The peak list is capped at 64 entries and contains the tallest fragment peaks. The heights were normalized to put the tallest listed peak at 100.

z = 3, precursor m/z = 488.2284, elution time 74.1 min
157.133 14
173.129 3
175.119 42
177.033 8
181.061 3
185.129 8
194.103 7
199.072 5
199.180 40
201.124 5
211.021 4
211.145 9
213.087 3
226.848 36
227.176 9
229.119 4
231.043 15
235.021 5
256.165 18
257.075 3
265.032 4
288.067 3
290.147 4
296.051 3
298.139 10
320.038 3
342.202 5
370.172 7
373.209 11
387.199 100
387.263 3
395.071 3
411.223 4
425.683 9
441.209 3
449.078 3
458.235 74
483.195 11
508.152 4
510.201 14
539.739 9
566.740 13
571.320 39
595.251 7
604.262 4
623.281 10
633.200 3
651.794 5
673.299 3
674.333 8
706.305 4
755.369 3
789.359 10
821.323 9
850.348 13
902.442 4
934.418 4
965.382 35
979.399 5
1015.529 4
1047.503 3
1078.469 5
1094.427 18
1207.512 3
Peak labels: [(157.133, "internal AL-CO"), (175.119, "y1"), (185.129, "internal AL"), (194.103, "y3++"), (199.180, "internal LI-CO"), (201.124, "internal ID-CO"), (213.087, "internal PD"), (227.176, "internal LI"), (229.119, "internal ID"), (256.165, "b3"), (290.147, "y2"), (342.202, "internal LID"), (370.172, "y3-NH3"), (387.199, "y3"), (441.209, "y4-NH3"), (458.235, "y4"), (571.320, "y5"), (595.251, "y8-H2O++"), (604.262, "y8++"), (651.794, "y9-H2O++"), (979.399, "y6"), (1094.427, "y7"), (1207.512, "y8")]
Ranked matches:
#1 AALIDC[Glutathione]LAPDR: 85%
Modified residues: glutathionylation on C6 | Elemental formula: C59H99N17O22S2 | Calculated mass: 1461.6592 Da | Precursor error: +2.8 ppm | Backbone bonds with an ion: 8 of 10 | Source protein: Outer membrane protein A (ompA, P0A911) | Position in protein: 318-328 | Protein's organism: Escherichia coli

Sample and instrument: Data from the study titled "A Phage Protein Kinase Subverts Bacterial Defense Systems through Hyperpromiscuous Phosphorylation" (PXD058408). The sample comes from Escherichia coli. Cells were lysed in guanidinium buffer, proteins precipitated on filter plates and digested with trypsin, and phosphopeptides enriched with Fe-NTA beads. Cleavage enzyme: trypsin. Ion dissociation was performed by HCD.